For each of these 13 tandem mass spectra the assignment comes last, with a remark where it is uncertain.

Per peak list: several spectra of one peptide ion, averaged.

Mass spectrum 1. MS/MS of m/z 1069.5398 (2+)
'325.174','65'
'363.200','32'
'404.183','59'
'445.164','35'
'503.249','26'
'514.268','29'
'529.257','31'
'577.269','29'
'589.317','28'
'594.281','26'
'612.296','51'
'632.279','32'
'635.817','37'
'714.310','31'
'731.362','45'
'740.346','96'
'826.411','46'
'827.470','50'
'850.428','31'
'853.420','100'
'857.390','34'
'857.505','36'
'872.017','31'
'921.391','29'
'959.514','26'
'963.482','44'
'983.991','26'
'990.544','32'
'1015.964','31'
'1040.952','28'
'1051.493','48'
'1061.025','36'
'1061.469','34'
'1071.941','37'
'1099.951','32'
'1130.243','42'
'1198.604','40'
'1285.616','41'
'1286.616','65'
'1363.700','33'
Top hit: DGPGLTAQLSEPAGLVEVGDGR (prob. 90%)
Formula: C90H148N26O34; Theoretical neutral mass: 2137.0651 Da; Backbone bonds with an ion: 8 of 21; Residues the ladder does not order: D1-A7, E11-L15, G19-R22
Matched peaks: y4 = 404.183, y5 = 503.249, b7-H2O = 594.281, b7 = 612.296, y6 = 632.279, y7-NH3 = 714.310, y7 = 731.362, b8 = 740.346, y8-H2O = 826.411, b9 = 853.420, b11-H2O = 1051.493, p-NH3++ = 1061.025, y12 = 1198.604, y13 = 1285.616

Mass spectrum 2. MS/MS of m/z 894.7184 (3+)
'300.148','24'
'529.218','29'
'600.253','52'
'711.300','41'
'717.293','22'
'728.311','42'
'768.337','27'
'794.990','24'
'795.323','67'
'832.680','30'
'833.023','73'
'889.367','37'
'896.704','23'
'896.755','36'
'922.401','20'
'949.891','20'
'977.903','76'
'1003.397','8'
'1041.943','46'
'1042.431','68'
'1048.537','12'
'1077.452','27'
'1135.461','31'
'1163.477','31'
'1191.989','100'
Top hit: DALGGDAQGAM[+15.9949]FVHC[+57.0215]DVTSEEDVSR (prob. 90%)
Formula: C108H168N32O44S2; Theoretical neutral mass: 2681.1334 Da; Backbone bonds with an ion: 9 of 24; Residues the ladder does not order: D1-A2, G5-D6, G9-M11, F12-V13, H14-V17, T18-R25
Matched peaks: b3 = 300.148, b6 = 529.218, b7 = 600.253, y12++ = 717.293, b8 = 728.311, y22+++ = 794.990, y23+++ = 832.680, y23+++ 13C = 833.023, y8 = 922.401, y17++ = 977.903, b11 = 1003.397, y18++ = 1041.943, y18++ 13C = 1042.431, y19++ = 1077.452, y21++ = 1163.477, y22++ = 1191.989

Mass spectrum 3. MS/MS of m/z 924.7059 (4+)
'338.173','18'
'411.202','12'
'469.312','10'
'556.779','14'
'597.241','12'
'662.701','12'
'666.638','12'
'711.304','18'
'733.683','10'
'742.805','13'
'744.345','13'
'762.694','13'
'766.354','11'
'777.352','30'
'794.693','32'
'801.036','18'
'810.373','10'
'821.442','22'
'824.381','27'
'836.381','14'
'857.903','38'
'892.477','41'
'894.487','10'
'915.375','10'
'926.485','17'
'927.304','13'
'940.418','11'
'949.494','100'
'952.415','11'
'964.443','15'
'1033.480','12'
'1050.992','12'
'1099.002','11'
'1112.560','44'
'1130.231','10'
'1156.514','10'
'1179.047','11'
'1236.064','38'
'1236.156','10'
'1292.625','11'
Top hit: DPPVPTFPHHEFAEIPDVSDTAALYGAQELLYR (prob. 60%) or another sequence or form (prob. 40%)
Matched peaks: y2 = 338.173, y9++ = 556.779, y6 = 821.442, b23+++ = 824.381, b15++ = 857.903, y7 = 892.477, y8 = 949.494, y9 = 1112.560, b23++ = 1236.064, b24++ = 1292.625

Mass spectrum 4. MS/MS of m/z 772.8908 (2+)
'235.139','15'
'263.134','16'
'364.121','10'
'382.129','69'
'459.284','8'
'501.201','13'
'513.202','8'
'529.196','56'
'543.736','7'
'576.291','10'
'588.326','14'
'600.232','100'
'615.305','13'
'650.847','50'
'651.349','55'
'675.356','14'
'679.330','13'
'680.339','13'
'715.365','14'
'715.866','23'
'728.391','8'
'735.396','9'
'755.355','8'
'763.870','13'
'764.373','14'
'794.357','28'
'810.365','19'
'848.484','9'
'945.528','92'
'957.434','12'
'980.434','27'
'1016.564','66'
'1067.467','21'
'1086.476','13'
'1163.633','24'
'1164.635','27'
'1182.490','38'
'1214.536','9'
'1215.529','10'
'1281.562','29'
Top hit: DEHFAPLFEQIAK (prob. 99%)
Formula: C72H105N17O21; Theoretical neutral mass: 1543.7671 Da; Backbone bonds with an ion: 10 of 12; Residues the ladder does not order: I11-K13
Matched peaks: b3-H2O = 364.121, b3 = 382.129, y4 = 459.284, a4 = 501.201, b4 = 529.196, b9++ = 543.736, y5 = 588.326, b5 = 600.232, internal PLFEQ = 615.305, y11++ = 650.847, y11++ 13C = 651.349, y12++ = 715.365, y12++ 13C = 715.866, internal PLFEQI = 728.391, y6 = 735.396, p-H2O++ = 763.870, p-NH3++ = 764.373, b7 = 810.365, y7 = 848.484, y8 = 945.528, b8 = 957.434, y9 = 1016.564, b9 = 1086.476, y10 = 1163.633, y10 13C = 1164.635, b10 = 1214.536, b10 13C = 1215.529

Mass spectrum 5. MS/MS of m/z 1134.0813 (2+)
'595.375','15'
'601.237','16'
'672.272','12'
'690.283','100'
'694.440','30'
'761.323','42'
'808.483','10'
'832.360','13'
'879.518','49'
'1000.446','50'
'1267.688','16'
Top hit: ALSPLLVNAPYQPAAAPDVSSDA (prob. 90%)
Formula: C101H159N25O34; Theoretical neutral mass: 2266.1481 Da; Backbone bonds with an ion: 8 of 22; Residues the ladder does not order: A1-L6, P10-Q12, P13-A14, P17-A23
Matched peaks: b6 = 595.375, internal PDVSSD = 601.237, y7-H2O = 672.272, y7 = 690.283, b7 = 694.440, y8 = 761.323, b8 = 808.483, y9 = 832.360, b9 = 879.518, y11 = 1000.446, b12 = 1267.688

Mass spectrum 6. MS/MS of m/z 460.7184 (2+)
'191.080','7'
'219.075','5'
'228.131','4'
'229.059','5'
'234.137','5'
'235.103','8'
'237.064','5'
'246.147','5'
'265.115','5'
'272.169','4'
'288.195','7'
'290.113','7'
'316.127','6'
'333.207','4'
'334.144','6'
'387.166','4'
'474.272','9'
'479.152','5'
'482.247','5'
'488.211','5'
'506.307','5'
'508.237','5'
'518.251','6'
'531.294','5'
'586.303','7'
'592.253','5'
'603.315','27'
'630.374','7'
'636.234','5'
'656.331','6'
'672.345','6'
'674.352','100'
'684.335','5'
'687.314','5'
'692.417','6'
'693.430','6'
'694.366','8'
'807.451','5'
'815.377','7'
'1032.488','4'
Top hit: DMAEWIR (prob. 98%)
Formula: C40H61N11O12S; Theoretical neutral mass: 919.4222 Da; Backbone bonds with an ion: 4 of 6; Residues the ladder does not order: D1-M2, I6-R7
Matched peaks: a2 = 219.075, b2-H2O = 229.059, y2 = 288.195, a3 = 290.113, internal EW = 316.127, internal AEW = 387.166, y3 = 474.272, y4-NH3 = 586.303, y4 = 603.315, y5-H2O = 656.331, y5 = 674.352

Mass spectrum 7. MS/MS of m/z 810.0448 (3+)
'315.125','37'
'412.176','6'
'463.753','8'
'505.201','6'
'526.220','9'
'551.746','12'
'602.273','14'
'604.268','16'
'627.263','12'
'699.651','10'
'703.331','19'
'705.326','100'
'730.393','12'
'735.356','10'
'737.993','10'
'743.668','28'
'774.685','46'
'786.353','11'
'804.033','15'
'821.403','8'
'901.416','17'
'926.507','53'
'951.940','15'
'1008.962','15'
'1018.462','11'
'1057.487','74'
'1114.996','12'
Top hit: AGADPNTC[+57.0215]DDDELKPVQVAAWR (prob. 90%)
Formula: C102H158N30O37S; Theoretical neutral mass: 2427.1125 Da; Backbone bonds with an ion: 9 of 21; Residues the ladder does not order: G2-A3, D9-K14, P15-V16, Q17-R22
Matched peaks: b4 = 315.125, b5 = 412.176, y8++ = 463.753, b6 = 526.220, b7 = 627.263, y6 = 730.393, y19+++ = 743.668, y21+++ = 786.353, p-H2O+++ = 804.033, y14++ = 821.403, y15++ = 901.416, y8 = 926.507, y16++ = 951.940, y17++ = 1008.962, y18++ = 1057.487, y19++ = 1114.996

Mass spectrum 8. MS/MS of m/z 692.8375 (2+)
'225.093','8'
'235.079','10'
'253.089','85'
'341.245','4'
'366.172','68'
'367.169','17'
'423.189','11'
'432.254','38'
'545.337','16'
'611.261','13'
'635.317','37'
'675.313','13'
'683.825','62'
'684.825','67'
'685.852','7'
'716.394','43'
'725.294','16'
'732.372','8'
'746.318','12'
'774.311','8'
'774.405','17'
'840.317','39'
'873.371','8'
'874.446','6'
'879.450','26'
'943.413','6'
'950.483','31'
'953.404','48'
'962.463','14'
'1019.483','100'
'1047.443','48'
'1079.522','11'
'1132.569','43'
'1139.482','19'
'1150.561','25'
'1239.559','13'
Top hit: DHLGGMNDLWVK (prob. 99%)
Formula: C61H93N17O18S; Theoretical neutral mass: 1383.6605 Da; Backbone bonds with an ion: 9 of 11; Residues the ladder does not order: G5-M6, V11-K12
Matched peaks: a2 = 225.093, b2-H2O = 235.079, b2 = 253.089, b3 = 366.172, b3 13C = 367.169, b4 = 423.189, y3 = 432.254, y4 = 545.337, y11++ = 635.317, p-H2O++ = 683.825, b7 = 725.294, y6 = 774.405, b8 = 840.317, b9 = 953.404, y8 = 962.463, y9 = 1019.483, y10 = 1132.569, b10 = 1139.482

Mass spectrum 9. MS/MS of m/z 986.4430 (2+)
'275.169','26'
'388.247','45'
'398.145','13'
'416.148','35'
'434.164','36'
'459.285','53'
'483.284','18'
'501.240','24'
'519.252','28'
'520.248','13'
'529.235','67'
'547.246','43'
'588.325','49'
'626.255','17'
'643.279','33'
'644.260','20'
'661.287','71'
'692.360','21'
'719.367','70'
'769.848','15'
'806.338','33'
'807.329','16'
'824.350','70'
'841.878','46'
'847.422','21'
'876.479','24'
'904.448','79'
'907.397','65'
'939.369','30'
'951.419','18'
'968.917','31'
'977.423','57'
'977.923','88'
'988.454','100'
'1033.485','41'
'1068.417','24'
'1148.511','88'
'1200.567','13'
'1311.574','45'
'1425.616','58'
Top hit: ASMGSINYDEGQMEALQK (prob. 99%)
Formula: C81H130N22O31S2; Theoretical neutral mass: 1970.8714 Da; Backbone bonds with an ion: 14 of 17; Residues the ladder does not order: A1-S2, G4-S5, Q17-K18
Matched peaks: y2 = 275.169, y3 = 388.247, b5-H2O = 416.148, b5 = 434.164, y4 = 459.285, a6 = 519.252, a6 13C = 520.248, b6-H2O = 529.235, b6 = 547.246, y5 = 588.325, b7-H2O = 643.279, b7-NH3 = 644.260, b7 = 661.287, y6 = 719.367, y13++ = 769.848, b8-H2O = 806.338, b8-NH3 = 807.329, b8 = 824.350, y15++ = 841.878, y7 = 847.422, y8 = 904.448, y16++ = 907.397, b9 = 939.369, p-H2O++ = 977.423, p-NH3++ = 977.923, y9 = 1033.485, b10 = 1068.417, y10 = 1148.511, y11 = 1311.574, y12 = 1425.616

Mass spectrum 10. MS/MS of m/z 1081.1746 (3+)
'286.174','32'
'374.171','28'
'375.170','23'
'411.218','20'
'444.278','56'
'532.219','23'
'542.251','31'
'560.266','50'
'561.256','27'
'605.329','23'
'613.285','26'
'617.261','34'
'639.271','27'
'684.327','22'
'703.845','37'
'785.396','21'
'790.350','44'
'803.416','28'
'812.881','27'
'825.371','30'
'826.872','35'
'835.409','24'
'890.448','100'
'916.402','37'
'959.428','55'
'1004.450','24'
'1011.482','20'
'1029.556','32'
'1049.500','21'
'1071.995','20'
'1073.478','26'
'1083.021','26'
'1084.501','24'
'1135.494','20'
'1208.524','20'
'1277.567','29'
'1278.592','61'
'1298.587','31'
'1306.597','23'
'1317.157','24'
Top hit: APLEYSEVDMAAPEFVSVSEEASSNASPSLK (prob. 90%)
Formula: C140H217N33O53S; Theoretical neutral mass: 3240.5020 Da; Backbone bonds with an ion: 9 of 30; Residues the ladder does not order: A1-E4, Y5-E7, V8-D9, P13-V18, S19-A22, S24-S27, P28-K31
Matched peaks: internal VSV = 286.174, internal PEF = 374.171, b4 = 411.218, y4 = 444.278, internal PEFVS = 560.266, y8-H2O = 785.396, b7 = 790.350, y8 = 803.416, y9 = 890.448, b9 = 1004.450, y11-NH3 = 1073.478, b10 = 1135.494, b12 = 1277.567, y13 = 1306.597

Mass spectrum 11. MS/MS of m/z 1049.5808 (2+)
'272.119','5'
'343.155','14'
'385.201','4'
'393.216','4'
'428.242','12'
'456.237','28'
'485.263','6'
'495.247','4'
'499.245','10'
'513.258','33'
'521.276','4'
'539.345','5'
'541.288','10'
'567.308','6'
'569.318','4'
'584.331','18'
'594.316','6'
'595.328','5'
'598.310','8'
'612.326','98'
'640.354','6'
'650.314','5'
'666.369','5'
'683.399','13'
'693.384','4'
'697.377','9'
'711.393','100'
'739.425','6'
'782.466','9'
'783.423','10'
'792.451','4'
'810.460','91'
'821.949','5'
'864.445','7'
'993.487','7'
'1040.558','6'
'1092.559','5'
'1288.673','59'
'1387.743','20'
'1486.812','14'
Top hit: AAEALGVVVPVVETLEQAFR (prob. 99%)
Formula: C95H156N24O29; Theoretical neutral mass: 2097.1470 Da; Backbone bonds with an ion: 13 of 19; Residues the ladder does not order: A1-E3, P10-V11, T14-L15, A18-R20
Matched peaks: b3 = 272.119, b4 = 343.155, internal AEAL = 385.201, y3 = 393.216, a5 = 428.242, b5 = 456.237, a6 = 485.263, b6-H2O = 495.247, b6 = 513.258, y4 = 521.276, a7 = 584.331, b7-H2O = 594.316, b7-H2O 13C = 595.328, b7 = 612.326, y5 = 650.314, a8 = 683.399, b8-H2O = 693.384, b8 = 711.393, a9 = 782.466, b9-H2O = 792.451, b9 = 810.460, y15++ = 821.949, y7 = 864.445, y8 = 993.487, p-H2O++ = 1040.558, y9 = 1092.559, y11 = 1288.673, y12 = 1387.743, y13 = 1486.812

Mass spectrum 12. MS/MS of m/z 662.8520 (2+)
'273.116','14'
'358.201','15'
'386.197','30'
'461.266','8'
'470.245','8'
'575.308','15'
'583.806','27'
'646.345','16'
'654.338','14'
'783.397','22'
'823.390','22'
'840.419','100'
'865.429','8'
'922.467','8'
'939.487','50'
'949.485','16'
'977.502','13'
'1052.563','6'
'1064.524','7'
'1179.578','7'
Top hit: ASNLVGHANLSNK (prob. 99%)
Formula: C55H93N19O19; Theoretical neutral mass: 1323.6895 Da; Backbone bonds with an ion: 10 of 12; Residues the ladder does not order: A1-S2, N12-K13
Matched peaks: b3 = 273.116, a4 = 358.201, b4 = 386.197, y4 = 461.266, y9++ = 470.245, y5 = 575.308, y11++ = 583.806, y6 = 646.345, p-NH3++ = 654.338, y7 = 783.397, y8-NH3 = 823.390, y8 = 840.419, y9-NH3 = 922.467, y9 = 939.487, b10 = 977.502, y10 = 1052.563, b11 = 1064.524

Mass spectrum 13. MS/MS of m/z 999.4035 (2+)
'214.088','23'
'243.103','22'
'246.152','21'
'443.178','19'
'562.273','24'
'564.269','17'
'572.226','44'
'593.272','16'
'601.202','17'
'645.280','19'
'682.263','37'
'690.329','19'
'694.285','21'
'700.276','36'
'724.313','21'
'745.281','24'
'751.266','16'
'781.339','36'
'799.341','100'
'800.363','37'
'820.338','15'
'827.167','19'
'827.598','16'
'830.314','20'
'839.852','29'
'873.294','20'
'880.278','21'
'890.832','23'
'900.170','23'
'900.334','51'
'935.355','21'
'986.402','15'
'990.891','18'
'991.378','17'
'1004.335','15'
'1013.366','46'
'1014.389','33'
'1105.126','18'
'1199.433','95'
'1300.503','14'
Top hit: AGAGGEEQVGEC[+57.0215]EMSEMAR (prob. 99%)
Formula: C76H124N24O33S3; Theoretical neutral mass: 1996.7925 Da; Backbone bonds with an ion: 9 of 18; Residues the ladder does not order: A1-G2, A3-E6, G10-E11, C12-E13, S15-M17, A18-R19
Matched peaks: internal GAGG = 243.103, y2 = 246.152, b6 = 443.178, b7 = 572.226, y5 = 593.272, b8-H2O = 682.263, b8 = 700.276, y6 = 724.313, b9-H2O = 781.339, b9 = 799.341, y16-H2O++ = 890.832, y17++ = 935.355, p-NH3++ = 990.891, p-NH3++ 13C = 991.378, y8 = 1013.366, y10 = 1199.433

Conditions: This one is from Zea mays. Fragmentation | CID.